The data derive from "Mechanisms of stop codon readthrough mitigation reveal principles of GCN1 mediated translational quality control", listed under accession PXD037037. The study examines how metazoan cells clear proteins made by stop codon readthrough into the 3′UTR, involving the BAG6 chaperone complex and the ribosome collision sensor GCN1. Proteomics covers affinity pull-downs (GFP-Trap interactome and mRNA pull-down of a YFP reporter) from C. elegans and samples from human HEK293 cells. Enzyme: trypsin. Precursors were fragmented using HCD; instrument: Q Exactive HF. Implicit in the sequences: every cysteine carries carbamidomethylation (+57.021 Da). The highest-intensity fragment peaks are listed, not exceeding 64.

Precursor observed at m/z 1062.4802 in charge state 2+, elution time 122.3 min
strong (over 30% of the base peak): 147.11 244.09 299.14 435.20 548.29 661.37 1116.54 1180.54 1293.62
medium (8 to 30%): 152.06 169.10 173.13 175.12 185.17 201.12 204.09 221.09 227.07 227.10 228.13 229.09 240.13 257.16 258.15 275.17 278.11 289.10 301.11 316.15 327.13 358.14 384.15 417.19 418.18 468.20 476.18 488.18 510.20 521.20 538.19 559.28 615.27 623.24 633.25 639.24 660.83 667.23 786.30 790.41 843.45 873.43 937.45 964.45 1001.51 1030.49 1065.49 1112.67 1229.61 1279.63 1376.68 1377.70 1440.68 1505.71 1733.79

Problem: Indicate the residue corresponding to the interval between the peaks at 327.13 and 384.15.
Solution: It works out to 57.02, which fits glycine (G) (residue mass 57.02).

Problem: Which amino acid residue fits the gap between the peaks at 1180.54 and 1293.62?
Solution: The residue matching the gap of 113.08 is leucine or isoleucine (L/I), residue mass 113.08.

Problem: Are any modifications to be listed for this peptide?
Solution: Yes, this peptide carries oxidation on M11.

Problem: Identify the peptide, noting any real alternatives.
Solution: YYGGNEFIDQM(ox)ELLCQK
Est. probability: 0.99

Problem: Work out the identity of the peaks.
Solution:
m/z 147.11: y1
m/z 221.09: YG internal
m/z 229.09: GGN internal
m/z 244.09: NE internal
m/z 257.16: y2-H2O
m/z 258.15: y2-NH3
m/z 275.17: y2
m/z 278.11: YGG internal
m/z 289.10: CQ internal
m/z 299.14: a2
m/z 301.11: GNE internal
m/z 327.13: b2
m/z 358.14: GGNE internal
m/z 384.15: b3
m/z 417.19: y3-H2O
m/z 418.18: y3-NH3
m/z 435.20: y3
m/z 538.19: b5-NH3
m/z 548.29: y4
m/z 661.37: y5
m/z 667.23: b6-NH3
m/z 790.41: y6
m/z 937.45: y7
m/z 1001.51: y8-CH4SO
m/z 1065.49: y8
m/z 1116.54: y9-CH4SO
m/z 1180.54: y9
m/z 1293.62: y10
m/z 1440.68: y11

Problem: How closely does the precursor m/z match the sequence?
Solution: Calculated m/z: 1062.4743; error: +5.6 ppm.